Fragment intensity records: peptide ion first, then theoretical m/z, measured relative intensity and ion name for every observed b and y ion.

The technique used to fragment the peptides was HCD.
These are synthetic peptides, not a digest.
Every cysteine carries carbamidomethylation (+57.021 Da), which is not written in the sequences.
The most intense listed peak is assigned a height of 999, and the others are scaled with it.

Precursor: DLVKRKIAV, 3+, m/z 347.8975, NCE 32
118.086|432 y1+
189.123|299 y2+
229.118|209 b2+
293.705|10 y5++
357.753|639 y6++
370.742|37 b6++
407.287|999 y7++
427.285|44 b7++
430.302|39 y4+
462.803|64 b8++
463.829|144 y8++
586.404|139 y5+
612.383|17 b5+
714.498|400 y6+
740.478|24 b6+
813.567|46 y7+

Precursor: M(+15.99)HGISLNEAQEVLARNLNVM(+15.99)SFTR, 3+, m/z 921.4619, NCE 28
175.119|54 y1+
285.102|862 b2+
342.123|341 b3+
455.207|410 b4+
542.239|67 b5+
627.325|38 y10++
655.323|53 b6+
719.385|31 y12++
768.919|61 y13++
890.444|41 b16++
897.470|68 y15++
932.989|109 y16++
997.510|99 y17++
1054.531|221 y18++
1111.073|191 y19++
1154.589|774 y20++
1211.131|264 y21++
1239.642|999 y22++
1308.172|44 y23++

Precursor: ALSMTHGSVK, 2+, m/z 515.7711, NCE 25
147.113|114 y1+
185.128|296 b2+
246.181|12 y2+
272.160|122 b3+
314.674|20 y6++
333.213|13 y3+
380.195|20 y7++
390.235|84 y4+
423.711|635 y8++
480.253|192 y9++
527.294|104 y5+
628.341|224 y6+
641.308|41 b6+
759.382|164 y7+
846.414|999 y8+
884.429|73 b9+